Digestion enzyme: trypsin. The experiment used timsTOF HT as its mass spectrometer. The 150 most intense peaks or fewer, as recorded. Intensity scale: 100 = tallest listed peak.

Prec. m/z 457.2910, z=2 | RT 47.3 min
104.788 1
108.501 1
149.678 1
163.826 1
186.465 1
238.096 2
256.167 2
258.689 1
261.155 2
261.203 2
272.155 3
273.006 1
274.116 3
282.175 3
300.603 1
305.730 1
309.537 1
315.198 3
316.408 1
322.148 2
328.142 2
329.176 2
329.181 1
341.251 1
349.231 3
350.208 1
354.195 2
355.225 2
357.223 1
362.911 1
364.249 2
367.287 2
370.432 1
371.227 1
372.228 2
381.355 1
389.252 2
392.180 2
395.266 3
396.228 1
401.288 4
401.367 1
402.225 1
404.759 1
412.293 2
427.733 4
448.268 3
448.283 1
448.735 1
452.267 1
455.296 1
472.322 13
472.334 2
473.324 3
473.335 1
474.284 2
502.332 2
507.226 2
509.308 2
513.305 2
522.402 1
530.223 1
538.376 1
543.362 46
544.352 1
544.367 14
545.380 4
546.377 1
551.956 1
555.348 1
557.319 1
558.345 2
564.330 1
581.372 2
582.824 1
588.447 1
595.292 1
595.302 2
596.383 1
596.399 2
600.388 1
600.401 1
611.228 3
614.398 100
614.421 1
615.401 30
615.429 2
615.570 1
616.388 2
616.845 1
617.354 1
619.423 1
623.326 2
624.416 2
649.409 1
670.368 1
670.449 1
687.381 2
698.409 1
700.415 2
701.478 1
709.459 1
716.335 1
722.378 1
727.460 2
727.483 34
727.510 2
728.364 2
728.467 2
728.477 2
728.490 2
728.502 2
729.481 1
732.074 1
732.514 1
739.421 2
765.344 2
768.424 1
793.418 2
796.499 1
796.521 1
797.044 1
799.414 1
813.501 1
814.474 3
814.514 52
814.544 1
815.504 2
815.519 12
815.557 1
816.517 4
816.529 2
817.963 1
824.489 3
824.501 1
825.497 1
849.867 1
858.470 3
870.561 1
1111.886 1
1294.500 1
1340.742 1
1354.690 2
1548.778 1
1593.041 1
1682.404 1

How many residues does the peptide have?
It contains 9 residues.

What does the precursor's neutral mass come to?
912.567 Da, where the mass equals 2 times (m/z − 1.00728).

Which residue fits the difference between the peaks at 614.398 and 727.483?
Measured gap 113.085 versus residue mass 113.084: a match to leucine or isoleucine (L/I).

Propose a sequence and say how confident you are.
1. VSIAAALLR (99%)

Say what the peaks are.
401.29 y_3; 472.32 y_4; 543.36 y_5; 614.40 y_6; 727.48 y_7; 364.25 y_7^2; 814.51 y_8; 371.23 b_4; 513.31 b_6; 455.30 y_4-NH3; 796.50 y_8-H2O; 256.17 int. IAA; 473.32 y_4 iso1; 544.37 y_5 iso1; 615.40 y_6 iso1; 815.52 y_8 iso1; 816.52 y_8 iso2; 816.53 y_8 iso2

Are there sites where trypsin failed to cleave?
No site was missed.

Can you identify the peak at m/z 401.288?
That's y_3 at m/z 401.288, in other words the last 3 residues (LLR), charge 1+.